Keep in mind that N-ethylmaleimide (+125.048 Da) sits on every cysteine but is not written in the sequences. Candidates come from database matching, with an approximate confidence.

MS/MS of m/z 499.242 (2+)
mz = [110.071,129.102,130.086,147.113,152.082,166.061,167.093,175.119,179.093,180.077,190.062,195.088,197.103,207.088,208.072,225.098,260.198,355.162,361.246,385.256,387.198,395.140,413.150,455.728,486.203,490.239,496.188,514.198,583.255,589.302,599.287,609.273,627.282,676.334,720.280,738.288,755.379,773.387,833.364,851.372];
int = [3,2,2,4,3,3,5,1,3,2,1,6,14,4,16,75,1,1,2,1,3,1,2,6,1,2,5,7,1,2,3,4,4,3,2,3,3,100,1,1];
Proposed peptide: SHPSCTIK
Posterior probability: 0.99
Mods: only the fixed ones
Calculated monoisotopic mass: 996.4699 Da
Explained intensity: 81%
Cleavages seen: 7 of 7
Observed mass: 996.469 Da
Residues the ladder does not order: none
Matched peaks: 110.071 imm H | 129.102 y1-H2O | 130.086 y1-NH3 | 147.113 y1 | 197.103 a2 | 207.088 b2-H2O | 225.098 b2 | 260.198 y2 | 361.246 y3 | 387.198 y6 2+ | 395.140 PSC-H2O internal | 413.150 PSC internal | 455.728 y7 2+ | 490.239 parent-H2O 2+ | 514.198 PSCT internal | 589.302 y4 | 627.282 PSCTI internal | 676.334 y5 | 720.280 b6-H2O | 738.288 b6 | 755.379 y6-H2O | 773.387 y6 | 833.364 b7-H2O | 851.372 b7

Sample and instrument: Species in the dataset: Yarrowia lipolytica and Rhodotorula toruloides. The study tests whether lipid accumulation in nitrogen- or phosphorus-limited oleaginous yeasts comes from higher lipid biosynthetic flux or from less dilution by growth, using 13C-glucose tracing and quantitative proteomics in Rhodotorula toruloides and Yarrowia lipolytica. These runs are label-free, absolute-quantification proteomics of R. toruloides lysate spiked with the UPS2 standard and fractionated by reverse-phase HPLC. Experimental condition: strain: IFO0880; material: cells; method: label-free data-dependent acquisition, Orbitrap Fusion Lumos. The protease here was trypsin. Note that fragmentation was by HCD.